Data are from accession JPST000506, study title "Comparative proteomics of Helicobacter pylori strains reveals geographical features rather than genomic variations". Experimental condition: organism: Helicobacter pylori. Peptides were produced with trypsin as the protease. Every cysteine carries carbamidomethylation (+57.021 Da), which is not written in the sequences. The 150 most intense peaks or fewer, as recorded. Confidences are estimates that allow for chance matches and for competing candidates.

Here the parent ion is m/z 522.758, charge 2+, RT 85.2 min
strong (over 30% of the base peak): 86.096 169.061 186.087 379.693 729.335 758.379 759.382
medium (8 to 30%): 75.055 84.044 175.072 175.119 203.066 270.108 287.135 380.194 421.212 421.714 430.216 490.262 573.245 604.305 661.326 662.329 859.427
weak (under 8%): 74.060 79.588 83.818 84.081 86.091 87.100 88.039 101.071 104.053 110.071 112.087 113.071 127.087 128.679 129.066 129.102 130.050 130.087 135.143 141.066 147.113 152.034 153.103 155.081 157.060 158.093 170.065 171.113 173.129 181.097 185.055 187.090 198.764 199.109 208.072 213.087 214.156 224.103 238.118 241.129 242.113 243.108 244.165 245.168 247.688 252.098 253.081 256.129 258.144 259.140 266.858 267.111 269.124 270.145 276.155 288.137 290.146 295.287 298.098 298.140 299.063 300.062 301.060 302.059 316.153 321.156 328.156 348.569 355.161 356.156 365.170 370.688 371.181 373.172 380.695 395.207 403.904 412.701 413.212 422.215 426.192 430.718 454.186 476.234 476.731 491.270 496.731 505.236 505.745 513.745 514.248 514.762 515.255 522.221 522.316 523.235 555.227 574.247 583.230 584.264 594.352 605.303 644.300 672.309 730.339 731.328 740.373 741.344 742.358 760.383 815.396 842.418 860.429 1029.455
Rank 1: GQTPGNSIDR, probability 99%
PTMs: none; Elemental formula: C41H69N15O17; Monoisotopic mass: 1043.4996 Da; Intensity explained: 69%; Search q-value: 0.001; Precursor neutral mass: 1043.501 Da
Ion assignments: y1 175.119 | y2 290.146 | y4 490.262 | y5 604.305 | y6 661.326 | y7 758.379 | y7(2+) 379.693 | y8 859.427 | y8(2+) 430.216 | b2 186.087 | b3 287.135 | y6-NH3 644.300 | y7-H2O 740.373 | y7-H2O(2+) 370.688 | y7-NH3(2+) 371.181 | y8-H2O(2+) 421.212 | b2-NH3 169.061 | b3-H2O 269.124 | b3-NH3 270.108 | a2 158.093 | a3 259.140 | int(PG-CO) 127.087 | int(PG) 155.081 | int(TP-CO) 171.113 | int(TP-H2O) 181.097 | int(TP) 199.109 | int(TPG-H2O) 238.118 | int(TPG) 256.129 | int(SID-H2O) 298.140 | int(SID) 316.153 | int(PGNS) 356.156 | int(PGNSID) 584.264 | imm T 74.060 | imm Q-NH3 84.044 | imm L/I 86.096 | imm D 88.039 | imm Q 101.071 | imm R-NH3 112.087 | imm L/I isotope 87.100 | b2-NH3 isotope 170.065 | b2 isotope 187.090 | b3 isotope 288.137 | y7(2+) isotope 380.194 | y7(2+) 2nd isotope 380.695 | y8-H2O(2+) isotope 421.714 | y8-H2O(2+) 2nd isotope 422.215 | y8(2+) isotope 430.718 | y4 isotope 491.270 | y6 isotope 662.329 | y7 isotope 759.382 | y7 2nd isotope 760.383 | y8 isotope 860.429